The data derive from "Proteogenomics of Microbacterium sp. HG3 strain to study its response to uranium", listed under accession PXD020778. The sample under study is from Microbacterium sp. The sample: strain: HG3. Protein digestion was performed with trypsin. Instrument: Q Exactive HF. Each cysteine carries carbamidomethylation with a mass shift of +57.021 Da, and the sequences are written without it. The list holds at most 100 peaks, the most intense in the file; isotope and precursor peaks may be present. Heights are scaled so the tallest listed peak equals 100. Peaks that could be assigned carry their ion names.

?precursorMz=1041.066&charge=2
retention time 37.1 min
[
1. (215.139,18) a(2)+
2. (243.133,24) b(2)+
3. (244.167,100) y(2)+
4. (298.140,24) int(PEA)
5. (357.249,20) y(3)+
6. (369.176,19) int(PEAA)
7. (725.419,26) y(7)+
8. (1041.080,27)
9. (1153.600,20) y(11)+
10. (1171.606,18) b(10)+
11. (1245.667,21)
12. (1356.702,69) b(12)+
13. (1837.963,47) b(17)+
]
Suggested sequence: EIVTEISRNEGKPEAALPK [probable, 90%]
Formula: C90H153N25O31; Calculated monoisotopic mass: 2080.1164 Da; Explained intensity: 89%; Bonds covered: 6 of 18; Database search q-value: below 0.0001; Order not shown by the fragments: E1-I2, V3-R8, N9-E10, G11-K12, P13-A16, P18-K19